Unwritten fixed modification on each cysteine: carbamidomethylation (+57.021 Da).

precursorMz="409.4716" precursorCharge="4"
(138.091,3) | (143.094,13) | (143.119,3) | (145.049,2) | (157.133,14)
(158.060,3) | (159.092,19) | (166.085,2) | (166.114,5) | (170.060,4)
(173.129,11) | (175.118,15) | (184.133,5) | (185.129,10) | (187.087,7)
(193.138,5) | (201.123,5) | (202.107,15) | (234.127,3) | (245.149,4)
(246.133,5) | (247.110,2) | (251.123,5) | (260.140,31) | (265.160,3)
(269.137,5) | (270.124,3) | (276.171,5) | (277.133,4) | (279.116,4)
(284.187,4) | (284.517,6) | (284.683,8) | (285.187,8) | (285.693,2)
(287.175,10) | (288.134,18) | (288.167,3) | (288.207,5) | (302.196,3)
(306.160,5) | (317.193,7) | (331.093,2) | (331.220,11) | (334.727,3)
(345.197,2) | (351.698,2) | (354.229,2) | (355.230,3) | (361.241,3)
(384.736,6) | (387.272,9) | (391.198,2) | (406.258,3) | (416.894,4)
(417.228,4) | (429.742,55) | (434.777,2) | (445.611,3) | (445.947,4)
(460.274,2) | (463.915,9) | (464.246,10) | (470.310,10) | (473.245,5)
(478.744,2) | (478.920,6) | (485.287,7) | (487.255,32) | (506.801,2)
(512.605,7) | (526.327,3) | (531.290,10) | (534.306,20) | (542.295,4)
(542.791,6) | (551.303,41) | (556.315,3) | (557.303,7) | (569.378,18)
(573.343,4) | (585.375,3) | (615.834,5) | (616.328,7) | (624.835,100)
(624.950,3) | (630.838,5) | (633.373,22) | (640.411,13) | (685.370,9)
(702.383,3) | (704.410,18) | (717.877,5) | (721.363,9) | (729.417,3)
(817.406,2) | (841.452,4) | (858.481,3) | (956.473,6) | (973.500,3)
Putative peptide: VTWFKDGVEIERR
ID confidence: very high
Mods: none
Chemical formula: C74H115N21O21
Order taken from the database: G7-V8, I10-E11
Interpreted peaks: 175.118: y1+, 331.220: y2+, 166.114: y2++, 573.343: y4+, 287.175: y4++, 702.383: y5+, 351.698: y5++, 858.481: y7+, 429.742: y7++, 973.500: y8+, 487.255: y8++, 551.303: y9++, 624.835: y10++, 416.894: y10+++, 717.877: y11++, 478.920: y11+++, 512.605: y12+++, 201.123: b2+, 556.315: y4-NH3+, 685.370: y5-NH3+, 841.452: y7-NH3+, 956.473: y8-NH3+, 478.744: y8-NH3++, 542.295: y9-H2O++, 542.791: y9-NH3++, 615.834: y10-H2O++, 616.328: y10-NH3++, 173.129: a2+, 260.140: internal-TW-CO, 270.124: internal-TW-H2O, 276.171: internal-FK, 288.134: internal-TW, 391.198: internal-FKD, 159.092: immonium W, 417.228: y10+++ 13C

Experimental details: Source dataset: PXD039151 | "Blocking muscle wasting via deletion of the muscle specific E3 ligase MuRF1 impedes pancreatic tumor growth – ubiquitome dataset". This sample is of Mus musculus origin. Recorded for this sample: material: tibialis anterior muscle (pooled); extract: diGly (K-ε-GG) ubiquitin remnant peptide enrichment. Cleavage enzyme: trypsin. Fragmentation was carried out by HCD, with Orbitrap Fusion Lumos as the instrument.